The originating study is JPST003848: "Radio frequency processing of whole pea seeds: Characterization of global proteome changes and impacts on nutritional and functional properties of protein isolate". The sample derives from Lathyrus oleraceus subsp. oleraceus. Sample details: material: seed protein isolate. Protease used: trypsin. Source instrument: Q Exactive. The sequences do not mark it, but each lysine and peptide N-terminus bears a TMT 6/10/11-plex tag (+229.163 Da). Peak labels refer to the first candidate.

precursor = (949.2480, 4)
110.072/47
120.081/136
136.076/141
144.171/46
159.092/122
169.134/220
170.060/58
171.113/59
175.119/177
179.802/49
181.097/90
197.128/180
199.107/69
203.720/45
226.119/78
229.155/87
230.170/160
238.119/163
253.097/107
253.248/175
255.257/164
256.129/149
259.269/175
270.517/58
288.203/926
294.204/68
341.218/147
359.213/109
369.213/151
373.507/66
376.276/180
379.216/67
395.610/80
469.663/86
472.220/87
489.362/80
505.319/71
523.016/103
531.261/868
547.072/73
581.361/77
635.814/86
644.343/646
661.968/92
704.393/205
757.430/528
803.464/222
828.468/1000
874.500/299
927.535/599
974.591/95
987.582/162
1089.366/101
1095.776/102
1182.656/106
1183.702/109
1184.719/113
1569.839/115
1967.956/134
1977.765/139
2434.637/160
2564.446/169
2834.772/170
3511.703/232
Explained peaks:
y1	175.119
y2	288.203
y6	704.393
y7	803.464
y8	874.500
y9	987.582
y11	1183.702
b1	359.213
b3	531.261
b4	644.343
b5	757.430
b6	828.468
b7	927.535
b10	1182.656
internal VP-CO	169.134
internal AV	171.113
internal PT-H2O	181.097
internal VP	197.128
internal PT	199.107
internal PTG-H2O	238.119
internal PTG	256.129
internal AVPT	369.213
immonium F	120.081
immonium Y	136.076
immonium W	159.092
intact tag	230.170
ID: EGDIIAVPTGIVFWM(+15.99)YNDQDTPVIAVSLTDIR, highly likely, 90%
Explained intensity: 66%; Precursor neutral mass: 3792.963 Da